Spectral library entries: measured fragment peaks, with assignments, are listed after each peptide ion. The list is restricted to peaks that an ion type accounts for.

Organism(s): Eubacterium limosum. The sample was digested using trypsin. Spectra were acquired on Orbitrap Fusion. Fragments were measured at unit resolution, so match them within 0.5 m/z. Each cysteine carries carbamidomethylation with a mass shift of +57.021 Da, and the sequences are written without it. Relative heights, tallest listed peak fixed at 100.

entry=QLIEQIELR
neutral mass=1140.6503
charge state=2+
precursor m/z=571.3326
901.6 / 3 y7+i
900.6 / 5 y7
788.5 / 5 y6+i
787.5 / 11 y6
709.4 / 2 b6-NH3+i
708.5 / 4 b6-NH3
658.6 / 6 y5
595.4 / 3 b5-NH3
562.6 / 100 prec-H2O²⁺
531.4 / 2 y4+i
530.4 / 5 y4
418.2 / 2 y3+i
417.3 / 9 y3
288.3 / 6 y2
Chance of being right: 0.99

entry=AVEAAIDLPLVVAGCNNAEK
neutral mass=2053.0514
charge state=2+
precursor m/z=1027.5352
1612.8 / 18 y15
1500.6 / 16 y14+i
1499.7 / 51 y14
1384.6 / 31 y13
1272.5 / 61 y12+i
1271.5 / 100 y12
1263.5 / 21 b13+i
1262.6 / 37 b13
1192.6 / 22 b12+i
1191.6 / 60 b12
1092.6 / 35 b11
1064.4 / 14 a11
992.4 / 56 y19²⁺
962.4 / 61 y9
945.4 / 13 y9-NH3
864.3 / 30 y8+i
863.4 / 58 y8
792.3 / 25 y7
783.3 / 59 b8
735.3 / 20 y6
555.3 / 15 b6
Chance of being right: 0.99

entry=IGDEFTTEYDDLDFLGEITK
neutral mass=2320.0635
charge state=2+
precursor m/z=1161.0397
1960.6 / 7 b17
1907.8 / 12 y16+i
1906.8 / 12 y16
1775.7 / 11 b15+i
1774.8 / 16 b15
1760.7 / 38 y15+i
1759.7 / 43 y15
1756.8 / 8 b15-H2O
1659.7 / 53 y14+i
1658.7 / 42 y14
1558.7 / 31 y13+i
1557.8 / 48 y13
1515.5 / 21 b13+i
1514.6 / 22 b13
1497.6 / 7 b13-NH3
1429.6 / 100 y12+i
1428.6 / 100 y12
1381.6 / 7 b12-H2O
1286.5 / 12 b11
1266.6 / 49 y11+i
1265.5 / 63 y11
1171.4 / 9 b10
1151.7 / 14 y10+i
1150.6 / 23 y10
1057.5 / 7 b9+i
1056.5 / 11 b9
1039.4 / 7 b9-H2O+i
1038.4 / 11 b9-H2O
1036.4 / 12 y9+i
1035.5 / 28 y9
923.4 / 21 y8+i
922.4 / 46 y8
894.4 / 8 b8+i
893.4 / 12 b8
875.3 / 20 b8-H2O
808.5 / 13 y7+i
807.5 / 35 y7
660.4 / 11 y6
547.3 / 32 y5
Chance of being right: 0.99